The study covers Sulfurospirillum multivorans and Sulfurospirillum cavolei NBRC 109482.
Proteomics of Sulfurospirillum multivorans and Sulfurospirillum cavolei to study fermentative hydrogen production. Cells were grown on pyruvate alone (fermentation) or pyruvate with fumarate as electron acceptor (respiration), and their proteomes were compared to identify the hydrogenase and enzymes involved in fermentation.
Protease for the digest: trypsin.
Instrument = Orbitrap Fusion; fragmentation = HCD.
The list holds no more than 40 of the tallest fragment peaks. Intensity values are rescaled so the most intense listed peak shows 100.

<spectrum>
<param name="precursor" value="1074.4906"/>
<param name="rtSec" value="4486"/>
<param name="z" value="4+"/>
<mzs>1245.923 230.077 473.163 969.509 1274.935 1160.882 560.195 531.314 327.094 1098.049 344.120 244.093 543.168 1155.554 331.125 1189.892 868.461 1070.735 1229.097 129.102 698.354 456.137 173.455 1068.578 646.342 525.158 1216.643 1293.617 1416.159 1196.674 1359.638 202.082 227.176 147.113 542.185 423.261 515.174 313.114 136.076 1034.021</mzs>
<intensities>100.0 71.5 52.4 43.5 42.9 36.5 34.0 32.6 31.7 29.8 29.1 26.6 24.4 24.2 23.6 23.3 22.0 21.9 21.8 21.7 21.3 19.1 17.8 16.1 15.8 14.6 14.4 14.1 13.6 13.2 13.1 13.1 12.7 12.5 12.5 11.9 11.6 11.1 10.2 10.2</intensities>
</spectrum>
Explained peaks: y1 at 147.113; y3 at 423.261; y6 at 698.354; y8 at 868.461; y9 at 969.509; y10 at 1068.578; y11 at 1196.674; y18^2+ at 1034.021; y20^2+ at 1098.049; y21^2+ at 1155.554; y22^2+ at 1229.097; y23^2+ at 1293.617; y25^2+ at 1416.159; y31^3+ at 1160.882; y32^3+ at 1189.892; y34^3+ at 1245.923; y35^3+ at 1274.935; b2 at 230.077; b3 at 344.120; b4 at 473.163; b5 at 560.195; y1-18 at 129.102; b3-17 at 327.094; b4-17 at 456.137; b5-18 at 542.185; b5-17 at 543.168; a2 at 202.082; int NE at 244.093; int NES-18 at 313.114; int NES at 331.125; Y immonium at 136.076
Possible peptides:
- NDNESPASPTSHNINMEFDGASFKFDMDKVTGISGMYLK: 0.99
Chemical formula: C185H280N48O64S3
Calculated mass: 4293.9293 Da
Matched intensity: 84%
Bonds covered: 19 of 38
Source protein: DUF3373 domain-containing protein (SMUL_3260, A0AA86ARK4)
Location: 187-225
Order taken from the database: N1-D2, P6-A7, P9-I14, N15-M16, G20-A21, S22-D28, G32-I33, S34-M36, Y37-L38